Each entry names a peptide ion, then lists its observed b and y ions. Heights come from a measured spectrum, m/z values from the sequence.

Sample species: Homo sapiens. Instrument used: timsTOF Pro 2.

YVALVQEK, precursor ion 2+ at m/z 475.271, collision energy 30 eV
<peaks>
687.404: I = 1000 <y6>
786.472: I = 662 <y7>
404.214: I = 640 <y3>
616.366: I = 454 <y5>
263.139: I = 383 <b2>
503.282: I = 323 <y4>
276.155: I = 160 <y2>
546.329: I = 119 <b5>
</peaks>

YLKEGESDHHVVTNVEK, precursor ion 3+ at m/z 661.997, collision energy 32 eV
<peaks>
854.418: I = 1000 <y15++>
531.788: I = 825 <y9++>
790.371: I = 606 <y14++>
922.415: I = 575 <b8>
697.839: I = 562 <b12++>
919.439: I = 550 <b16++>
854.918: I = 475 <b15++>
530.241: I = 469 <b9++>
725.850: I = 425 <y13++>
590.314: I = 413 <y5>
805.384: I = 413 <b14++>
788.451: I = 406 <y7>
1062.569: I = 344 <y9>
689.383: I = 294 <y6>
1264.628: I = 281 <y11>
534.292: I = 275 <b4>
910.961: I = 225 <y16++>
720.356: I = 219 <b6>
598.770: I = 125 <b10++>
</peaks>

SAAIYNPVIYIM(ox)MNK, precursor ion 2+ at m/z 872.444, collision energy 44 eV
<peaks>
1124.584: I = 1000 <y9>
652.316: I = 756 <y5>
815.379: I = 585 <y6>
1027.531: I = 561 <y8>
1401.691: I = 517 <y11>
929.509: I = 512 <b9>
539.232: I = 493 <y4>
1238.627: I = 483 <y10>
343.198: I = 375 <b4>
230.114: I = 366 <b3>
620.304: I = 361 <b6>
1092.572: I = 346 <b10>
717.357: I = 259 <b7>
1514.775: I = 224 <y12>
506.261: I = 210 <b5>
928.463: I = 190 <y7>
</peaks>

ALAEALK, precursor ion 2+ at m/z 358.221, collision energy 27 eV
<peaks>
531.314: I = 1000 <y5>
644.398: I = 790 <y6>
331.234: I = 713 <y3>
460.277: I = 605 <y4>
385.208: I = 318 <b4>
</peaks>

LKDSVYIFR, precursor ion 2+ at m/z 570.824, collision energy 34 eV
<peaks>
697.403: I = 1000 <y5>
322.187: I = 676 <y2>
899.462: I = 638 <y7>
598.335: I = 419 <y4>
784.435: I = 343 <y6>
1027.557: I = 190 <y8>
</peaks>

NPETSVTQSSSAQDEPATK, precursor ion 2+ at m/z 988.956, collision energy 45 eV
<peaks>
857.400: I = 1000 <b8>
859.416: I = 937 <y8>
1120.512: I = 559 <y11>
442.193: I = 551 <b4>
1561.661: I = 433 <b15>
1033.480: I = 417 <y10>
1248.570: I = 331 <y12>
529.225: I = 283 <b5>
1349.618: I = 236 <y13>
788.378: I = 189 <y7>
</peaks>

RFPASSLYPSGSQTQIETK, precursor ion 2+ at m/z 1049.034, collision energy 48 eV
<peaks>
719.393: I = 1000 <y6>
618.346: I = 857 <y5>
1175.590: I = 659 <y11>
922.478: I = 524 <b8>
1378.675: I = 437 <b13>
646.331: I = 294 <b6>
</peaks>

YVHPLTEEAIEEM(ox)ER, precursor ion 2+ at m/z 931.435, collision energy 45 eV
<peaks>
610.335: I = 1000 <b5>
580.240: I = 816 <y4>
709.282: I = 747 <y5>
1151.489: I = 747 <y9>
1252.536: I = 689 <y10>
400.198: I = 678 <b3>
893.403: I = 678 <y7>
1022.446: I = 655 <y8>
1365.620: I = 471 <y11>
969.468: I = 448 <b8>
1462.673: I = 425 <y12>
</peaks>

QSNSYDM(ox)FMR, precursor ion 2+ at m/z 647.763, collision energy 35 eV
<peaks>
878.354: I = 1000 <y6>
600.263: I = 942 <y4>
715.290: I = 885 <y5>
1079.428: I = 805 <y8>
965.386: I = 609 <y7>
</peaks>

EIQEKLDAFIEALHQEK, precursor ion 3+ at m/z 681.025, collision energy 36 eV
<peaks>
464.243: I = 1000 <b8++>
771.420: I = 956 <y13++>
404.214: I = 701 <y3>
484.264: I = 701 <y8++>
650.830: I = 701 <y11++>
883.460: I = 679 <b15++>
593.317: I = 555 <y10++>
557.798: I = 540 <y9++>
654.357: I = 540 <y5>
854.437: I = 540 <y7>
967.521: I = 540 <y8>
541.273: I = 525 <y4>
927.478: I = 518 <b8>
835.941: I = 511 <y14++>
500.235: I = 482 <b4>
628.330: I = 445 <b5>
725.394: I = 431 <y6>
899.970: I = 431 <y15++>
1074.547: I = 394 <b9>
1387.710: I = 380 <b12>
856.441: I = 343 <b7>
</peaks>

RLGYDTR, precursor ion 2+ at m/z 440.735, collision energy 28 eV
<peaks>
605.304: I = 1000 <b5>
276.167: I = 712 <y2>
724.362: I = 683 <y6>
391.194: I = 464 <y3>
327.214: I = 361 <b3>
611.278: I = 336 <y5>
490.277: I = 310 <b4>
706.352: I = 237 <b6>
554.257: I = 193 <y4>
</peaks>

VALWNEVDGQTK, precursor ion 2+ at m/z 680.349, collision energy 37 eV
<peaks>
647.336: I = 1000 <y6>
890.421: I = 578 <y8>
1076.501: I = 370 <y9>
1112.537: I = 370 <b10>
713.362: I = 358 <b6>
548.267: I = 324 <y5>
284.197: I = 318 <b3>
776.378: I = 185 <y7>
1260.622: I = 145 <y11>
</peaks>

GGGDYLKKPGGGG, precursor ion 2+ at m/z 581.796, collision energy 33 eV
<peaks>
600.346: I = 1000 <y7>
876.494: I = 800 <y9>
563.246: I = 689 <b6>
819.436: I = 633 <b8>
713.430: I = 589 <y8>
</peaks>